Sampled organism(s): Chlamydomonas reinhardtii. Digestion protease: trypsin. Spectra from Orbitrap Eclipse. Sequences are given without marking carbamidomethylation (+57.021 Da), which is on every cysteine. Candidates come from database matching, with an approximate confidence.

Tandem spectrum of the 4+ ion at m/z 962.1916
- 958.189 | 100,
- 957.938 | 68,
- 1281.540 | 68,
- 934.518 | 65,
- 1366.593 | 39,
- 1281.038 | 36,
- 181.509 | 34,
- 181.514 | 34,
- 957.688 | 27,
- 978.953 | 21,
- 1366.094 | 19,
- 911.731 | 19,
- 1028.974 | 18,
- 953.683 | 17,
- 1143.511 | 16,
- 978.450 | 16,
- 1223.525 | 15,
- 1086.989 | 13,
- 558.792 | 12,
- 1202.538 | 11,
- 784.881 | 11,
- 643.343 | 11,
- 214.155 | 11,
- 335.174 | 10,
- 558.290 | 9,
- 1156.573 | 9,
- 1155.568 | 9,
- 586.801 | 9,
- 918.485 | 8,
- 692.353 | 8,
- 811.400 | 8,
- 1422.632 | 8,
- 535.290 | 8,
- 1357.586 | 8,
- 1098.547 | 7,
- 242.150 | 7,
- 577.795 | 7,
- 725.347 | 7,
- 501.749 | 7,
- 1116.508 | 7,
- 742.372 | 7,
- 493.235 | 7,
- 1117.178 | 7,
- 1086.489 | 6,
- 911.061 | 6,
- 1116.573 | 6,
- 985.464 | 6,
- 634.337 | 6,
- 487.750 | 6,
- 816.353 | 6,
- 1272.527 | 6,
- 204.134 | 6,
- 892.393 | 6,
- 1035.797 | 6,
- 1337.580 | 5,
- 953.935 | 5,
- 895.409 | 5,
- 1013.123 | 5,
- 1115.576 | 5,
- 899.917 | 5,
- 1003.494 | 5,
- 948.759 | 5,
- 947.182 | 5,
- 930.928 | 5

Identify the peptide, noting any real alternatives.
QLEEKNPYLGIDCNDTGTNDMREQNVFETVMGK, probability 0.99

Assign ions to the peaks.
204.134 = y2 +GK, 335.174 = y3 +M, 535.290 = y5 +TV, 811.400 = y7 +FE, 784.881 = y13 2+, 978.450 = y17 2+, 1028.974 = y18 2+ +T, 1086.489 = y19 2+ +D, 1143.511 = y20 2+ +N, 1223.525 = y21 2+ +C, 1281.038 = y22 2+ +D, 1337.580 = y23 2+ +I, 1366.094 = y24 2+ +G, 911.061 = y24 3+, 1422.632 = y25 2+ +L, 948.759 = y25 3+, 242.150 = b2 +QL, 742.372 = b6, 501.749 = b8 2+ +PY, 1115.576 = b9 +L, 558.290 = b9 2+, 586.801 = b10 2+ +G, 643.343 = b11 2+ +I, 895.409 = b15 2+, 1272.527 = y22-NH3 2+, 1357.586 = y24-NH3 2+, 725.347 = b6-NH3, 985.464 = b8-NH3, 493.235 = b8-NH3 2+, 1098.547 = b9-NH3, 1155.568 = b10-NH3, 577.795 = b10-H2O 2+, 634.337 = b11-H2O 2+, 214.155 = a2, 957.688 = precursor-H2O 4+, 957.938 = precursor-NH3 4+, 558.792 = b9 2+ M+1, 958.189 = precursor-NH3 4+ M+1, 978.953 = y17 2+ M+1, 1086.989 = y19 2+ M+1, 1116.573 = b9 M+1, 1156.573 = b10-NH3 M+1, 1281.540 = y22 2+ M+1, 1366.593 = y24 2+ M+1

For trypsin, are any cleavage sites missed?
The sequence shows 2: after K5 and R22.

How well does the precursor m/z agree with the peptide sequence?
The calculated value is m/z 962.1908, and the resulting error is +0.8 ppm.

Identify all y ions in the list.
y2, y3, y5, y7, y13, y17, y18, y19, y20, y21, y22, y23, y24 and y25.

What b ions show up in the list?
b2, b6, b8, b9, b10, b11 and b15.